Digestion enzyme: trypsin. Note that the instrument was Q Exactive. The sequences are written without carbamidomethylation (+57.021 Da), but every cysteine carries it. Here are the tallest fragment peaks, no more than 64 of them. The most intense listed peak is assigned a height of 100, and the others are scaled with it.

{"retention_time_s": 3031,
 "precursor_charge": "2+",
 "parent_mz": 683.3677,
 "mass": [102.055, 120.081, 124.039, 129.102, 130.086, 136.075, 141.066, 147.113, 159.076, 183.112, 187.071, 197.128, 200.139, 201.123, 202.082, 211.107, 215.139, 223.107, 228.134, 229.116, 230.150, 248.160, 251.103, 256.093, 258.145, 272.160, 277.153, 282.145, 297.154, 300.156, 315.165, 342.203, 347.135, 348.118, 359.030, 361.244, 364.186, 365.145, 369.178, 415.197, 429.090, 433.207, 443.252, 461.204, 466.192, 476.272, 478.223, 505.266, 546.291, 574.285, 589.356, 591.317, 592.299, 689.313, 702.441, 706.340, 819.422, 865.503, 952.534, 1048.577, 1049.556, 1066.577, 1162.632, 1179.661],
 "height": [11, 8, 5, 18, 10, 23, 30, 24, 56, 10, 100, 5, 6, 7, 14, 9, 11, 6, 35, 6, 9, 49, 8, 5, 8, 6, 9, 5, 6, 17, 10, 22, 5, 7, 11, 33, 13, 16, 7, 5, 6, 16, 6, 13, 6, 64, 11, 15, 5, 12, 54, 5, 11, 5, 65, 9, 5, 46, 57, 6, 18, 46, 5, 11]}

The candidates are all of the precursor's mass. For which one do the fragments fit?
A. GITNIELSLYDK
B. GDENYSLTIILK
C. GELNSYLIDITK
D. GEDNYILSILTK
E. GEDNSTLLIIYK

Answer: C
Count of matched b and y ions: 2 for A, 1 for B, 12 for C, 5 for D and 3 for E.

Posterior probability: 99%
Fragment assignments:
* 147.113 = y1
* 248.160 = y2
* 361.244 = y3
* 476.272 = y4
* 589.356 = y5
* 702.441 = y6
* 865.503 = y7
* 952.534 = y8
* 1066.577 = y9
* 1179.661 = y10
* 187.071 = b2
* 300.156 = b3
* 129.102 = y1-H2O
* 130.086 = y1-NH3
* 230.150 = y2-H2O
* 1049.556 = y9-NH3
* 1162.632 = y10-NH3
* 282.145 = b3-H2O
* 159.076 = a2
* 272.160 = a3
* 197.128 = internal-IT-H2O
* 200.139 = internal-LN-CO
* 201.123 = internal-ID-CO
* 202.082 = internal-NS
* 215.139 = internal-IT
* 223.107 = internal-SY-CO
* 228.134 = internal-LN
* 229.116 = internal-ID
* 251.103 = internal-SY
* 277.153 = internal-YL
* 297.154 = internal-LNS-H2O
* 315.165 = internal-LNS
* 342.203 = internal-LID
* 347.135 = internal-NSY-H2O
* 364.186 = internal-SYL
* 365.145 = internal-NSY
* 443.252 = internal-IDIT
* 505.266 = internal-YLID
* 102.055 = imm(E)
* 136.075 = imm(Y)